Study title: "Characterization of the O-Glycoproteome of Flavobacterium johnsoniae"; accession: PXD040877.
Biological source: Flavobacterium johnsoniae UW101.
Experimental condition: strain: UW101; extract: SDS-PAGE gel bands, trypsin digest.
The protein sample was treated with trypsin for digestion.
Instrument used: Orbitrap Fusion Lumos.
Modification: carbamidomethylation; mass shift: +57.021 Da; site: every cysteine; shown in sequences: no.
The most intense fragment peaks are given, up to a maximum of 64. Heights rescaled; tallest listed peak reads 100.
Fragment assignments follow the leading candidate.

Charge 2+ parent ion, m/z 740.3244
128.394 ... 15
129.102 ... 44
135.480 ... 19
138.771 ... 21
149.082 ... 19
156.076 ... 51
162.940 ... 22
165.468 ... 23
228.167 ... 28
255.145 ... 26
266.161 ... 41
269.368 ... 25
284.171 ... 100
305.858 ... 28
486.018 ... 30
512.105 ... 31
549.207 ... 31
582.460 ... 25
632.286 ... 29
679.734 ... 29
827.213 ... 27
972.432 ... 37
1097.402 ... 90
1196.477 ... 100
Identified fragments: y2 at 284.171, y7 at 972.432, y10(2+) at 632.286, b9 at 1097.402, b9(2+) at 549.207, b10 at 1196.477, y1-H2O at 129.102, y2-H2O at 266.161
Peptide call: SEGPHCHYEVHK
Confidence: strong, 90%
Mods: only the fixed ones
Formula: C63H90N20O20S
Precursor neutral mass: 1478.634 Da